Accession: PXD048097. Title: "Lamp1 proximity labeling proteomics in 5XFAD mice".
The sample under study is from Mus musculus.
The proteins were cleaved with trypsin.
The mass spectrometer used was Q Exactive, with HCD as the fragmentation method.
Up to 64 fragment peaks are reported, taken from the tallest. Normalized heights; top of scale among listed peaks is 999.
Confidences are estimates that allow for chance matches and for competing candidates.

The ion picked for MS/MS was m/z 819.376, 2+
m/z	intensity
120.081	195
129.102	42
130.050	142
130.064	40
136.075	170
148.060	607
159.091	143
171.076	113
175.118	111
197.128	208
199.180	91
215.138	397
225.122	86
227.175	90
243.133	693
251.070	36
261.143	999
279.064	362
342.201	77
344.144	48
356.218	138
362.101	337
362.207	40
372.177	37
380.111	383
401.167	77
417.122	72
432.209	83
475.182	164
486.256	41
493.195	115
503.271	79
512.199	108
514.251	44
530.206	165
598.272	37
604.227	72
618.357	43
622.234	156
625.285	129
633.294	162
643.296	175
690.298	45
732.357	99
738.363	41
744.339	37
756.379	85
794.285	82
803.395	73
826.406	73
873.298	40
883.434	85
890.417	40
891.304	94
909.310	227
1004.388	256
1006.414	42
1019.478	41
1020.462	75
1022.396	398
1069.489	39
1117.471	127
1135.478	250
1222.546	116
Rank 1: DM[+31.9898]TLEGDDLILEIE - very likely, 90%
Modifications: dioxidation on M2 | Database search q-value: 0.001
Assigned peaks: 148.060 = y(1), 261.143 = y(2), 503.271 = y(4), 279.064 = b(2), 380.111 = b(3), 493.195 = b(4), 622.234 = b(5), 794.285 = b(7), 909.310 = b(8), 1022.396 = b(9), 1135.478 = b(10), 130.050 = y(1)-18, 243.133 = y(2)-18, 372.177 = y(3)-18, 362.101 = b(3)-18, 475.182 = b(4)-18, 604.227 = b(5)-18, 891.304 = b(8)-18, 1004.388 = b(9)-18, 1117.471 = b(10)-18, 251.070 = a(2), 197.128 = int(TL-18), 199.180 = int(LI-28), 215.138 = int(TL), 227.175 = int(LI), 342.201 = int(DLI), 344.144 = int(DDL), 356.218 = int(ILE), 401.167 = int(GDDL), 417.122 = int(EGDD)